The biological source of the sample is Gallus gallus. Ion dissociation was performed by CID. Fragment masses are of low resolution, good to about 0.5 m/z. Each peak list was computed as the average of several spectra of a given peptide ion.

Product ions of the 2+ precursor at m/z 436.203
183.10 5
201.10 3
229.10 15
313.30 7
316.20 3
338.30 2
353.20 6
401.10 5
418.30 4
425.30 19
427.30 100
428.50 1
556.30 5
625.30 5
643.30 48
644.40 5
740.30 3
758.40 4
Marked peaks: y2 at 338.30 | y3 at 425.30 | y4 at 556.30 | y5 at 643.30 | y6 at 758.40 | b2 at 229.10 | b3 at 316.20 | y5-H2O at 625.30 | y5-H2O 2+ at 313.30 | y6-H2O at 740.30 | a2 at 201.10 | precursor-H2O 2+ at 427.30 | y5 isotope at 644.40
First choice: LDSMSYR [near certain, 99%]
Chemical formula: C36H58N10O13S; Intensity explained: 91%; Bonds covered: 5 of 6; Organism: Gallus gallus; Order not fixed by the main ion series: Y6-R7